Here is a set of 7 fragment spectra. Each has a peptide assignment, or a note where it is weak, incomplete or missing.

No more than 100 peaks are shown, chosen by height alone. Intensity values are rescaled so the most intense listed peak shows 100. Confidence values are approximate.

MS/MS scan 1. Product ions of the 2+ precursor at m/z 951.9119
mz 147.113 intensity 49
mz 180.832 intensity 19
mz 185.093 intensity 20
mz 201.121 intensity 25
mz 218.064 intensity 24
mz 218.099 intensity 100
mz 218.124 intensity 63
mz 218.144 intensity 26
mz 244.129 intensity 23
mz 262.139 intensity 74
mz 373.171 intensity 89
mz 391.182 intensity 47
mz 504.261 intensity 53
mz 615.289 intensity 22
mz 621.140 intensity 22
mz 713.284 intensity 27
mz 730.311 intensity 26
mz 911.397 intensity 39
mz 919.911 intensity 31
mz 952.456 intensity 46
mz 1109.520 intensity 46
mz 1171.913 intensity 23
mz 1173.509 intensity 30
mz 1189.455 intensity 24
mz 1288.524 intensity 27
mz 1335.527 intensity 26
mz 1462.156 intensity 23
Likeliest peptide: VTYNHDGSYSM(+15.99)QIEDK
Chance of being right: 0.90
Formula: C80H119N21O31S; Calculated monoisotopic mass: 1901.8102 Da; Precursor mass error: -0.5 ppm; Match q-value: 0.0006
Explained peaks: y1 (147.11); b2 (201.12); y2-18 (244.13); y2 (262.14); y3-18 (373.17); y3 (391.18); y4 (504.26); b5 (615.29); b6-17 (713.28); b6 (730.31); precursor-64(2+) (919.91); y10 (1173.51); y11 (1288.52)

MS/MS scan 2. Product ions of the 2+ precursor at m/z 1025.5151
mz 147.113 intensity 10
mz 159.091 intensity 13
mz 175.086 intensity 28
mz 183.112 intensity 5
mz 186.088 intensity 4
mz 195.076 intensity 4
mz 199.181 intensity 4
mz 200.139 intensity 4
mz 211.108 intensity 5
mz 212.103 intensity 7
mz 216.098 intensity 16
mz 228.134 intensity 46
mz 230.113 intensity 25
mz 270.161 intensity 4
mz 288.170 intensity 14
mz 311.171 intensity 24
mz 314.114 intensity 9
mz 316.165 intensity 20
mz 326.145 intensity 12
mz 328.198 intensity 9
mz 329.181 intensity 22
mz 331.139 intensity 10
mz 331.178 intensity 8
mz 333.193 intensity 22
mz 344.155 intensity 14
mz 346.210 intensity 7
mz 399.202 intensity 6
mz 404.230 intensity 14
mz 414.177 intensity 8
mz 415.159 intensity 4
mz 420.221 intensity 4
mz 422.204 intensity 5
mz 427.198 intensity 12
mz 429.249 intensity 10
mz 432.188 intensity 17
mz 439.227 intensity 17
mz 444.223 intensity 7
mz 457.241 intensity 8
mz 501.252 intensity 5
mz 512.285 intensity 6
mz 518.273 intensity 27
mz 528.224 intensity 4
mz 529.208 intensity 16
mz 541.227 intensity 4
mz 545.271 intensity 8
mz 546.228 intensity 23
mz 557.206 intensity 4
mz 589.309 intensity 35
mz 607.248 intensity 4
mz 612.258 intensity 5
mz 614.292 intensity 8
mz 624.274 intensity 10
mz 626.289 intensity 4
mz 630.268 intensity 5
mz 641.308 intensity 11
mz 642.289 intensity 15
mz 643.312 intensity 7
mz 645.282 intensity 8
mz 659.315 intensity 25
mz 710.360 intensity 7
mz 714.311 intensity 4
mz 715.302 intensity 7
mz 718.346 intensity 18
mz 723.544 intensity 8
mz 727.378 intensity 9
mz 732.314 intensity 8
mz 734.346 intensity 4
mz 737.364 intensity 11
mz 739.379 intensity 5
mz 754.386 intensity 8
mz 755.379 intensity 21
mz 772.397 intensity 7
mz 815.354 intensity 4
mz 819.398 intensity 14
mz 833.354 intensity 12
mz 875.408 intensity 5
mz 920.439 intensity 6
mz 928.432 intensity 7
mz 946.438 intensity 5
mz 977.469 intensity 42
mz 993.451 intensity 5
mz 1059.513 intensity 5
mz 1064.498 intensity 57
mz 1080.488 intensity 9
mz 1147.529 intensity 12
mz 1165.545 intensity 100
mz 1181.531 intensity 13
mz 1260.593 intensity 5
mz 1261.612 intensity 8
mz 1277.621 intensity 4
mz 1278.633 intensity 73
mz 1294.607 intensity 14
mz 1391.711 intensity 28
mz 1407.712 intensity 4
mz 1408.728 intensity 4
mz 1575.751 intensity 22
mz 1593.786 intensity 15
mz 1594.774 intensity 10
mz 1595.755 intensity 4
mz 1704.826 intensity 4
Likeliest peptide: INTQW(+15.99)LLTSGTTEANAWK
Chance of being right: 0.75
Other candidates: something unlisted [0.25]
Explained peaks: y1 (147.11); immonium W (159.09); internal AN (186.09); a2 (200.14); b2-17 (211.11); internal TQ-18 (212.10); internal NT (216.10); b2 (228.13); internal TQ (230.11); b3-18 (311.17); y2-17 (316.17); internal NTQ-18 (326.15); b3 (329.18); internal QW(+15.99) (331.14); y2 (333.19); internal NTQ (344.16); y3 (404.23); internal TQW(+15.99)-18 (414.18); a4 (429.25); internal TQW(+15.99) (432.19); b4-18 (439.23); internal QW(+15.99)L (444.22); b4 (457.24); y4-17 (501.25); y4 (518.27); internal TQW(+15.99)L (545.27); internal NTQW(+15.99) (546.23); y5 (589.31); b5-18 (641.31); b5-17 (642.29); b5 (659.32); y6 (718.35); b6-18 (754.39); b6-17 (755.38); b6 (772.40); y7 (819.40); y8 (920.44); y9 (977.47); y10 (1064.50); y11-18 (1147.53); y11 (1165.55); y12-17 (1261.61); y12 (1278.63); y13 (1391.71); y14 (1593.79); y15-17 (1704.83)

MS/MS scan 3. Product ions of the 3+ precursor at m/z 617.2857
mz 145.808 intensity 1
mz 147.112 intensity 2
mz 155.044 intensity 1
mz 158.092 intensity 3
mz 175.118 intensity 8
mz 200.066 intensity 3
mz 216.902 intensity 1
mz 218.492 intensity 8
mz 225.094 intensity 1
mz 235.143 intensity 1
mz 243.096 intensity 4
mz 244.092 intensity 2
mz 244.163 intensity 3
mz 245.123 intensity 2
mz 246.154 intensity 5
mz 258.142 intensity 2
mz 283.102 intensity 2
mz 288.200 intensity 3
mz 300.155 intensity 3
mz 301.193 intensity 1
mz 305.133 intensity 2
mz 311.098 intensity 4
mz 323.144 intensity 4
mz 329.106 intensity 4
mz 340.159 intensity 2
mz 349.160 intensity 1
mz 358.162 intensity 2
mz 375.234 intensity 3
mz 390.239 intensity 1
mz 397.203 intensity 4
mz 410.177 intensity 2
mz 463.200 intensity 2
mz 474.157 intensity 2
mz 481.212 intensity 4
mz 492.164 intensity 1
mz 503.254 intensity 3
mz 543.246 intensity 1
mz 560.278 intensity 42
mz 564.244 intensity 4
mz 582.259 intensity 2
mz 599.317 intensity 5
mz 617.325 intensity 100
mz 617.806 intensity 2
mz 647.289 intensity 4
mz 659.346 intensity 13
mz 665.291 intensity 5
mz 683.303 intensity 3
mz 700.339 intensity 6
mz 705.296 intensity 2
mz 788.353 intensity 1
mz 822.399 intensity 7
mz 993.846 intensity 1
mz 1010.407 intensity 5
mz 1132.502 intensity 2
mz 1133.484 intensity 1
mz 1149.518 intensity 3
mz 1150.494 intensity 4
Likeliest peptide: not identified

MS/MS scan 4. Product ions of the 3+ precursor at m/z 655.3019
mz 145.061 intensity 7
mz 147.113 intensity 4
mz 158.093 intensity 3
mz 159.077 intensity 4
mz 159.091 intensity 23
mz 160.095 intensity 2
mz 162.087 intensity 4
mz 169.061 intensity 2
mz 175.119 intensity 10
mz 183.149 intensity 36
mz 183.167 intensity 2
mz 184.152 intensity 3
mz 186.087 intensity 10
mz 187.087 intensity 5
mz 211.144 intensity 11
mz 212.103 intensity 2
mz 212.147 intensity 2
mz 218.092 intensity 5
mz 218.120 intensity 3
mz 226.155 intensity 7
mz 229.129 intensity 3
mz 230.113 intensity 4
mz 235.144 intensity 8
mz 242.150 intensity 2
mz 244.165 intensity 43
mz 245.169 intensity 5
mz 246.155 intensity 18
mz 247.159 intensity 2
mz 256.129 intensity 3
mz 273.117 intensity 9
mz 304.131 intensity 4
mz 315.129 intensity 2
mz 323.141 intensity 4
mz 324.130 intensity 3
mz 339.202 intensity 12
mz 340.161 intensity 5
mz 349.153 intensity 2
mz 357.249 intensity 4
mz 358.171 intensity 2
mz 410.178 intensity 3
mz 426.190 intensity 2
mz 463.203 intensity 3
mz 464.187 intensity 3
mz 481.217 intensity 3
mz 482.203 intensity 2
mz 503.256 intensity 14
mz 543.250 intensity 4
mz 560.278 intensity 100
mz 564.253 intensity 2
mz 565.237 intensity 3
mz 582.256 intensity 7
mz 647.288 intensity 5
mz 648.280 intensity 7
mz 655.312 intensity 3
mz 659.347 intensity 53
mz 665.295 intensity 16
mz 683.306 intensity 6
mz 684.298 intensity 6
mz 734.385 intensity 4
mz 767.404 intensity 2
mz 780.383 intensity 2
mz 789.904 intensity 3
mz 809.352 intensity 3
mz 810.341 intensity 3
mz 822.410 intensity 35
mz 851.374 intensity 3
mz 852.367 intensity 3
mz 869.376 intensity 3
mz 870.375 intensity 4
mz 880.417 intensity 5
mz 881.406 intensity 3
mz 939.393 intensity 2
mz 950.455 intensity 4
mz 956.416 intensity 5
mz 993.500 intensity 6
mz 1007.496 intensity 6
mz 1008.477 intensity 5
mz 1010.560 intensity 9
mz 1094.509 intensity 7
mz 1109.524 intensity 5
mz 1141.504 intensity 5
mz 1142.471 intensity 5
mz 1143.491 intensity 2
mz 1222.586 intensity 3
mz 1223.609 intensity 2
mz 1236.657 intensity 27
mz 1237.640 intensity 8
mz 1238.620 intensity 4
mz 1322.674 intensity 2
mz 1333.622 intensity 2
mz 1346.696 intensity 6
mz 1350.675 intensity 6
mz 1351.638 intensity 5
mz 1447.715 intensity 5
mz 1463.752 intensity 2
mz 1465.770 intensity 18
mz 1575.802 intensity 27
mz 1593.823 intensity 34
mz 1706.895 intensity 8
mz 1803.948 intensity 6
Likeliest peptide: NAHSATTWSGQYVGGAEAR isolated at M+1
Chance of being right: 0.75
Other candidates: NAHSATTWSGQ(+0.98)YVGGAEAR [0.15]
Either deamidation, or the instrument picked a heavier isotope.
Explained peaks, taking the likeliest candidate: internal SG (145.06); a2 (158.09); internal SA (159.08); immonium W (159.09); immonium W isotope (160.10); b2-17 (169.06); y1 (175.12); b2 (186.09); y2-17 (229.13); y2 (246.16); y2 isotope (247.16); internal SGQ (273.12); internal GGAE (315.13); b3 (323.14); y3-17 (358.17); b4 (410.18); b8-18(2+) (426.19); b5-18 (463.20); b5-17 (464.19); b5 (481.22); y5 (503.26); y6-17 (543.25); y6 (560.28); b6-18 (564.25); b6-17 (565.24); b6 (582.26); a7 (655.31); y7 (659.35); b7-18 (665.30); b7 (683.31); y8 (822.41); b8-18 (851.37); b8-17 (852.37); b8 (869.38); b8 isotope (870.38); y17-18(2+) (880.42); b9-17 (939.39); y9 (950.46); b9 (956.42); y10 (1007.50); y11 (1094.51); b11 (1141.50)

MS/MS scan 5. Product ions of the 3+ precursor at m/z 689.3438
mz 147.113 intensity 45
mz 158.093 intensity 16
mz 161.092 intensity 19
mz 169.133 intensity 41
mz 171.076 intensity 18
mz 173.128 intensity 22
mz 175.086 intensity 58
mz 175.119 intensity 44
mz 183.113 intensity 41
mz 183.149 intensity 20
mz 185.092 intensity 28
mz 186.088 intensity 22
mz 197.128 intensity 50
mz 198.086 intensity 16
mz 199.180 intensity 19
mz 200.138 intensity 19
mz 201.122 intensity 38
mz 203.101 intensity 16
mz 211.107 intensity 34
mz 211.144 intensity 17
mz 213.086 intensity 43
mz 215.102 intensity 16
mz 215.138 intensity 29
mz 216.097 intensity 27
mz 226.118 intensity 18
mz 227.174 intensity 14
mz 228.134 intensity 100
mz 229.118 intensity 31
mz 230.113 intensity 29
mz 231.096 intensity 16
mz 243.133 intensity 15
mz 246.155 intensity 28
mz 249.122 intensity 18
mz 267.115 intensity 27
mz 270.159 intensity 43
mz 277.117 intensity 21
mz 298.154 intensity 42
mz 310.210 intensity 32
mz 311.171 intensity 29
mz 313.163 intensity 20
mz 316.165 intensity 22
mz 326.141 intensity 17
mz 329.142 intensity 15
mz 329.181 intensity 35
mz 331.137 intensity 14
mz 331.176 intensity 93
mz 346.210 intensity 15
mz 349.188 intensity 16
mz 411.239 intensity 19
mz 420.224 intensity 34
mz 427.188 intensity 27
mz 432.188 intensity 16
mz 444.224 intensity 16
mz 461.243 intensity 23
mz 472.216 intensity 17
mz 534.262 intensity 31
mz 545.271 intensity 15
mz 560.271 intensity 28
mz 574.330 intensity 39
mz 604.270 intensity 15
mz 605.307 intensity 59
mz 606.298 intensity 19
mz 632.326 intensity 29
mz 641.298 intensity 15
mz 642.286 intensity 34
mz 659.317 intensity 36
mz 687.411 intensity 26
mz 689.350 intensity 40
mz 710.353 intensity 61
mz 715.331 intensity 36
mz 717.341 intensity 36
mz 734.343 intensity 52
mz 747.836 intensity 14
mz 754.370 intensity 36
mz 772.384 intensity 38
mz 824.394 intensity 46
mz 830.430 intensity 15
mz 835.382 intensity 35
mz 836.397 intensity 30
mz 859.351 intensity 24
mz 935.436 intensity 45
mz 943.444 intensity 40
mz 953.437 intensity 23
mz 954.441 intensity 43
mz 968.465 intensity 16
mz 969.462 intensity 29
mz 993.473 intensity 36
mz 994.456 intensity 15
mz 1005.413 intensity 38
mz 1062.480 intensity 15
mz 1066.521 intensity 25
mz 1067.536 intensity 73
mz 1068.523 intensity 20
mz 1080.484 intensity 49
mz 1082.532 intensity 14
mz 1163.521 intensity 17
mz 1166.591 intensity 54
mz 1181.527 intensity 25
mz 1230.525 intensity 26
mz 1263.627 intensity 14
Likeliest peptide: LTSEPMGSPVSSKTESVSDK
Chance of being right: 0.25
Other candidates: something unlisted [0.75]
Explained peaks: y1 (147.11); y3(2+) (175.09); b2-18 (197.13); b2 (215.14); y10(2+) (534.26); y12(2+) (632.33); b6-18 (641.30); b6 (659.32); y19-17(2+) (968.47); y10 (1067.54); b11-18 (1068.52); y11 (1166.59); y12 (1263.63)

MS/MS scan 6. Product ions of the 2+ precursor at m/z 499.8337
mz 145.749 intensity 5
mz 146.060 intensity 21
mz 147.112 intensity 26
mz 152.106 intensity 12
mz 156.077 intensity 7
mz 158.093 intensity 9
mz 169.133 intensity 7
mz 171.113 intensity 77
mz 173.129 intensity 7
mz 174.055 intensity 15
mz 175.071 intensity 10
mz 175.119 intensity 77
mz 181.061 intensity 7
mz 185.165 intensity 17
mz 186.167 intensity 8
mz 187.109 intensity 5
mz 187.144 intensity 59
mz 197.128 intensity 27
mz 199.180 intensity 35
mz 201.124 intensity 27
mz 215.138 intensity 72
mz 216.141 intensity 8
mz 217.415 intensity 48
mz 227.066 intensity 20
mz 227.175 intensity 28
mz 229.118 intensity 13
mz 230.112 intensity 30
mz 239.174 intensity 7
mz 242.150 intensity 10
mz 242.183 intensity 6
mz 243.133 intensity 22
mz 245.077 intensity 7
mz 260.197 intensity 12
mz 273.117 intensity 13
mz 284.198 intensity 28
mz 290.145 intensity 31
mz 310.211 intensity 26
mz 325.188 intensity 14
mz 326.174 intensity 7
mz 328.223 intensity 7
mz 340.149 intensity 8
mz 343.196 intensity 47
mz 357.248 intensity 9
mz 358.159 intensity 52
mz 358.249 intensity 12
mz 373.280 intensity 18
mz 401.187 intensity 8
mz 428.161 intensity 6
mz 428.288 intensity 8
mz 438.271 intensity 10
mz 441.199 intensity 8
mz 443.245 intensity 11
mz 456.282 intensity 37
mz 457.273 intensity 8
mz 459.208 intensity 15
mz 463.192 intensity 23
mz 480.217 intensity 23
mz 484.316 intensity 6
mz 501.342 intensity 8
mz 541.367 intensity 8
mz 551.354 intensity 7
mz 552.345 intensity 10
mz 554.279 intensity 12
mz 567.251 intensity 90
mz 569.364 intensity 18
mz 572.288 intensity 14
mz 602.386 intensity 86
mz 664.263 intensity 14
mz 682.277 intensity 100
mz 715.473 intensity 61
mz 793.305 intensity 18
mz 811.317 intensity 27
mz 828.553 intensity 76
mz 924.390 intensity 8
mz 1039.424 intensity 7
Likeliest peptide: AVLLTQLIK
Chance of being right: 0.99
Formula: C47H87N11O12; Calculated monoisotopic mass: 997.6536 Da; Precursor mass error: -0.7 ppm; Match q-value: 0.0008
Explained peaks: y1 (147.11); b2 (171.11); y2 (260.20); b3 (284.20); internal LLT-18 (310.21); internal LTQ-18 (325.19); internal LLT (328.22); internal LTQ (343.20); y3 (373.28); internal LLTQ (456.28); y4-17 (484.32); y5 (602.39); y6 (715.47); y7 (828.55)

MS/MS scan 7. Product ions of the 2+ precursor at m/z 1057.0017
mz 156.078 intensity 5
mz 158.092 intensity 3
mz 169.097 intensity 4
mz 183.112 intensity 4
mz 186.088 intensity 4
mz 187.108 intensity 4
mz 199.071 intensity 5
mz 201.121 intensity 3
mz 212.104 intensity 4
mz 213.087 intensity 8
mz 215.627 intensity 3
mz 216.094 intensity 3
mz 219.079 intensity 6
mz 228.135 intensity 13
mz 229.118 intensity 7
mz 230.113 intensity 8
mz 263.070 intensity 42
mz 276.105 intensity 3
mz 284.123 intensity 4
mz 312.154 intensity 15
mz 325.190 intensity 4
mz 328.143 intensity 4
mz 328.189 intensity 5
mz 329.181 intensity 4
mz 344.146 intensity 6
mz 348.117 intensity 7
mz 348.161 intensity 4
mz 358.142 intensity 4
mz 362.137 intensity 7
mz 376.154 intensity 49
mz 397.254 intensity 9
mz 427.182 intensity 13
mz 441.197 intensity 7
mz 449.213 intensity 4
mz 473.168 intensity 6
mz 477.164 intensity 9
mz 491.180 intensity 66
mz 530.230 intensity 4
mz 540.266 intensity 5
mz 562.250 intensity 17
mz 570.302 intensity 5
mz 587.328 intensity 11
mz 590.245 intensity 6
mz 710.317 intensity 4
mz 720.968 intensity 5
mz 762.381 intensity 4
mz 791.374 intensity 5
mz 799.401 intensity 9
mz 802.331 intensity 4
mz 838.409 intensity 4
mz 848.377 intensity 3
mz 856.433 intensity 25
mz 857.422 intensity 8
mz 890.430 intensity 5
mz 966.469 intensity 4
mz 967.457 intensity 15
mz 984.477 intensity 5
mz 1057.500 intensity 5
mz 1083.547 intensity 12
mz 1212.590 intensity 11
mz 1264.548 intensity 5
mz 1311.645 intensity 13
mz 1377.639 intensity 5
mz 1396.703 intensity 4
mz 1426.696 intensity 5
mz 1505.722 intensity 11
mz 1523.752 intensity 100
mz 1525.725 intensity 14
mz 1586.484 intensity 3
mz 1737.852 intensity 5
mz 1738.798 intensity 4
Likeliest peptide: M(+15.99)DIDVPDVEVQGPDW(+3.99)HLK
Chance of being right: 0.90
Formula: C92H141N23O32S; Calculated monoisotopic mass: 2111.9834 Da; Precursor mass error: +2.6 ppm; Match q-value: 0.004
Explained peaks: internal QG-28 (158.09); internal QG (186.09); b2-64 (199.07); internal PD (213.09); internal VQ (228.14); internal DI (229.12); b2 (263.07); b3-64 (312.15); internal W(+3.99)H (328.14); internal DID (344.15); a3 (348.16); b3-18 (358.14); b3 (376.15); y3 (397.25); b4-64 (427.18); internal PDVE (441.20); b4-18 (473.17); b4 (491.18); internal PDVEV (540.27); a5 (562.25); y4-17 (570.30); y4 (587.33); b5 (590.25); y13(2+) (762.38); y6 (799.40); b7 (802.33); y7-18 (838.41); y7 (856.43); y8-18 (966.47); y8-17 (967.46); y8 (984.48); y9 (1083.55); y10 (1212.59); y11 (1311.65); y12 (1426.70); y13-18 (1505.72); y13 (1523.75); y15 (1737.85)

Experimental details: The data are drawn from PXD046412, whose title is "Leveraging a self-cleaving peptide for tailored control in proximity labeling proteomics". Sample origin: Homo sapiens. The study tests a T2A self-cleaving peptide and a non-cleavable mutant as matched controls for TurboID proximity labeling, so that the protein of interest is present in both experimental and control setups. It is applied to find interactors of the glucocorticoid receptor and the SARS-CoV-2 nucleocapsid and NSP7 proteins in doxycycline-inducible human cells. The sample was digested using trypsin. Analysis was carried out on Q Exactive HF. Fragments with a clear isotope pattern were recalculated as singly charged ions.